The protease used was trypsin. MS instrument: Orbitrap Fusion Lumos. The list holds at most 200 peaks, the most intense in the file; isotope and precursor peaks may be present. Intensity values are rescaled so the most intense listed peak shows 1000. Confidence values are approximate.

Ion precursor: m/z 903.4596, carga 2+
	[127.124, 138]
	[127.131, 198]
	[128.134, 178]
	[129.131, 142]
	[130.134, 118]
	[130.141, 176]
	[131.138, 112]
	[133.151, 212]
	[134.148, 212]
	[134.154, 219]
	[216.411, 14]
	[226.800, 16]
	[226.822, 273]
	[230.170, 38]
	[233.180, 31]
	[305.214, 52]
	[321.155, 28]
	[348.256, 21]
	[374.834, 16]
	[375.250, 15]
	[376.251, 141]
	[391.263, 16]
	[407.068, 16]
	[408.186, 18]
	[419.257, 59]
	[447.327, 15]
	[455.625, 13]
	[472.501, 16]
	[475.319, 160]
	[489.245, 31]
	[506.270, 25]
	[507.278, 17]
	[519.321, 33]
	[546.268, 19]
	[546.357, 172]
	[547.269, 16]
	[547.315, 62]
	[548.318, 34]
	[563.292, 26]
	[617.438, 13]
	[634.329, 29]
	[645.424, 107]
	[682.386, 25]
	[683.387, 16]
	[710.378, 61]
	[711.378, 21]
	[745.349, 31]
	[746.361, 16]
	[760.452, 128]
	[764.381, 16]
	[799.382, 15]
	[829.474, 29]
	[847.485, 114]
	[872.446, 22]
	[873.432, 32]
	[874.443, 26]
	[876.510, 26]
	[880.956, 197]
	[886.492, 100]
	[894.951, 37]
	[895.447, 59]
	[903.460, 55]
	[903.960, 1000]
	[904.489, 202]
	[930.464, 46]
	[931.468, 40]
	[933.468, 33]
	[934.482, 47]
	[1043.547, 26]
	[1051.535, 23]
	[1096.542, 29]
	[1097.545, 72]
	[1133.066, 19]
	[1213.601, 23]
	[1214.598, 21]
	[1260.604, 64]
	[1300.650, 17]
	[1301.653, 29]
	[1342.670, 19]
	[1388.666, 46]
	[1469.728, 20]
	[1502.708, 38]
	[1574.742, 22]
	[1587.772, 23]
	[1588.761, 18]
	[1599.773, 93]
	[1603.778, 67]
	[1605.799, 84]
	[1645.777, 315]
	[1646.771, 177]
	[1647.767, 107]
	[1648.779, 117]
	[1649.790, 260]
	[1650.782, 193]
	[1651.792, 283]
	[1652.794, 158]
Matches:
1) [TMTpro]-NQYYGIT[Formyl]AGPAYR (prob. 0.90)
Elemental formula: C76[13C]7H121N19[15N]2O24; Calculated monoisotopic mass: 1804.9069 Da; Share of listed intensity explained: 33%; Bond coverage: 9 of 12; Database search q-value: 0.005; Observed mass: 1804.905 Da; Order not fixed by the main ion series: P10-R13
Fragment assignments:
m/z 134.154: tag reporter
m/z 134.148: tag reporter
m/z 133.151: tag reporter
m/z 127.131: tag reporter
m/z 128.134: tag reporter
m/z 130.141: tag reporter
m/z 129.131: tag reporter
m/z 127.124: tag reporter
m/z 130.134: tag reporter
m/z 131.138: tag reporter
m/z 547.315: b2
m/z 710.378: b3
m/z 895.447: precursor-NH3²⁺ iso1
m/z 419.257: b1
m/z 903.460: precursor²⁺
m/z 305.214: intact tag
m/z 930.464: b5
m/z 931.468: b5 iso1
m/z 894.951: precursor-NH3²⁺
m/z 548.318: b2 iso1
m/z 933.468: y9
m/z 519.321: a2
m/z 873.432: b4
m/z 489.245: y4-NH3
m/z 634.329: y6
m/z 1096.542: y10
m/z 321.155: y2-NH3
m/z 874.443: b4 iso1
m/z 1043.547: b6
m/z 563.292: y5
m/z 682.386: a3
m/z 506.270: y4
m/z 711.378: b3 iso1
m/z 546.268: y5-NH3
m/z 1300.650: b9
m/z 391.263: a1
m/z 683.387: a3 iso1